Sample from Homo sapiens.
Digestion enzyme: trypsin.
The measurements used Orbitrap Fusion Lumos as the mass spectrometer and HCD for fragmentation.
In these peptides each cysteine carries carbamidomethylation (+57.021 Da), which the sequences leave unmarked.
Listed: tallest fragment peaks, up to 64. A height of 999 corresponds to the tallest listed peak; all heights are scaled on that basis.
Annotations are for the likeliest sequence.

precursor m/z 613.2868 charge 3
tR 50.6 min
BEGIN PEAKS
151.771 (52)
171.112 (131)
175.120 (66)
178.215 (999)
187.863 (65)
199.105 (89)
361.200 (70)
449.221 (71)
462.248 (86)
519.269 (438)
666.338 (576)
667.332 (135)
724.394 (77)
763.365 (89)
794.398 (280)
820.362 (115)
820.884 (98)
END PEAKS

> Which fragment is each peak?
y1+ (175.12) | y2+ (361.20) | y3+ (462.25) | y4+ (519.27) | y5+ (666.34) | y6+ (794.40) | b2+ (199.11) | a2+ (171.11)

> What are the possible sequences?
- TPSSDAQDK[GG]QFGTWR (99%)

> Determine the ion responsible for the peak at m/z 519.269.
The signal at m/z 519.269 is annotated y4+: the last 4 residues (GTWR), charge 1+.

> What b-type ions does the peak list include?
b2.